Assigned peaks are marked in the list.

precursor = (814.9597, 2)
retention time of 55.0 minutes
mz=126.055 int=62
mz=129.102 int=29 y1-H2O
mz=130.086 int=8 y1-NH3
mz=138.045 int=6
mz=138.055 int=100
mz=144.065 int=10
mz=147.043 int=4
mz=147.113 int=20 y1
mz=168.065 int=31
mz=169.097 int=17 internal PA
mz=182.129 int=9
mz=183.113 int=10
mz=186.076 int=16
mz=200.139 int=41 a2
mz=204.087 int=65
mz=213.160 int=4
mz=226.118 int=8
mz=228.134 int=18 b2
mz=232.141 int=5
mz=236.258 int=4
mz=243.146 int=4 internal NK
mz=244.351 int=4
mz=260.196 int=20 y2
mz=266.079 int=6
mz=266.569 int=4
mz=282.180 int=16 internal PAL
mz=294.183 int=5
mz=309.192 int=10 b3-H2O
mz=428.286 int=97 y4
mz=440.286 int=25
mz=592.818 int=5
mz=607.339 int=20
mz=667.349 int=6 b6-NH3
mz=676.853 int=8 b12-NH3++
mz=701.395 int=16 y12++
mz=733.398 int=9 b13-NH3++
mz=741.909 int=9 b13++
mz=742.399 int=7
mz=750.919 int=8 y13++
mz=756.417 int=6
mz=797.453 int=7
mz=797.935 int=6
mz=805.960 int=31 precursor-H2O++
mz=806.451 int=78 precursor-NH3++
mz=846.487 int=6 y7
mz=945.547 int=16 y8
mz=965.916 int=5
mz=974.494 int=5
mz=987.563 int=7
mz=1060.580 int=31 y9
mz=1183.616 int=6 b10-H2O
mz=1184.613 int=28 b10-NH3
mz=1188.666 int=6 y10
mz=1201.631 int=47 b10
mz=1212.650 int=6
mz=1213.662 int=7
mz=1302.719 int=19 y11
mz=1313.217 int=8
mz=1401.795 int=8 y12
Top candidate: QVVNKDVFRDPALK (confident)
PTMs: none
Elemental formula: C73H121N21O21
Precursor error: +0.2 ppm
Cleavages seen: 10 of 13
Protein's organism: Nematostella vectensis
Neutral mass: 1627.905 Da

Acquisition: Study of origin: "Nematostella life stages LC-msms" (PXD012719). Organism(s): Nematostella vectensis. enzyme=trypsin. Mass spectrometer Q Exactive, fragmentation HCD.